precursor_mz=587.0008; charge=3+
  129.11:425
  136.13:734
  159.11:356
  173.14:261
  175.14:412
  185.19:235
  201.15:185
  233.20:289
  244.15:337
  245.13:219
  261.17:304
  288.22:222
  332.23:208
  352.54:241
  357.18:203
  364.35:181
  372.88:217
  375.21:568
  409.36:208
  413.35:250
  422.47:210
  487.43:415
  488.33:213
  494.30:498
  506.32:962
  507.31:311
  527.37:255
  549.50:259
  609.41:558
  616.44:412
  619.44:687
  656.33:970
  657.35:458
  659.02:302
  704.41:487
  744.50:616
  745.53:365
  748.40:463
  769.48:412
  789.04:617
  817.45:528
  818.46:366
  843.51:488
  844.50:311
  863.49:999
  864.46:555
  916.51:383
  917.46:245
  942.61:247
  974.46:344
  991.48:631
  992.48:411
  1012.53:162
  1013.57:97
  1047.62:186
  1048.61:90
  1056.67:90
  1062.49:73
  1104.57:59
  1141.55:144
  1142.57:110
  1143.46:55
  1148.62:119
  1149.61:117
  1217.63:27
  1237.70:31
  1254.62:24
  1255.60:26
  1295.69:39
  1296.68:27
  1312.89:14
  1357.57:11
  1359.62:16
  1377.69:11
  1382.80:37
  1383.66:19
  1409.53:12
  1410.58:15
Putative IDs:
1. [Acetyl]-AHDQPLLVVQEALRK	confident
Modifications: acetylation on the N-terminus
Elemental formula: C78H131N23O23
Precursor mass error: +1.0 ppm
Intensity explained: 32%
Bond coverage: 8 of 14
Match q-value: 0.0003
Organism: Mus musculus
Precursor neutral mass: 1757.981 Da
Stretches of unproven order: H2-Q4, P5-L6, A12-K15
Peak assignments: 129.11 y1-H2O, 233.20 b2-H2O, 352.54 b6^2 or y9^3, 372.88 y6^2, 409.36 b7^2, 413.35 y7-H2O^2, 422.47 y7^2, 487.43 y4, 494.30 b4, 549.50 y14^3, 616.44 y5, 704.41 b6, 744.50 y6, 745.53 y6 M+1, 817.45 b7, 843.51 y7, 844.50 y7 M+1, 916.51 b8, 917.46 b8 M+1, 942.61 y8, 1254.62 b11-H2O, 1255.60 b11-NH3

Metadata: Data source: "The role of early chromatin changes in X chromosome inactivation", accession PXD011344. Taxon: Mus musculus. Sample details: strain: TX1072 female embryonic stem cell line or derived clone; material: embryonic stem cell nuclear extract; extract: anti-FLAG immunoprecipitation, on-bead digest. The digest was prepared with trypsin. Mass spectrometer Orbitrap Fusion, fragmentation HCD. Fragment tolerance: 0.5 m/z.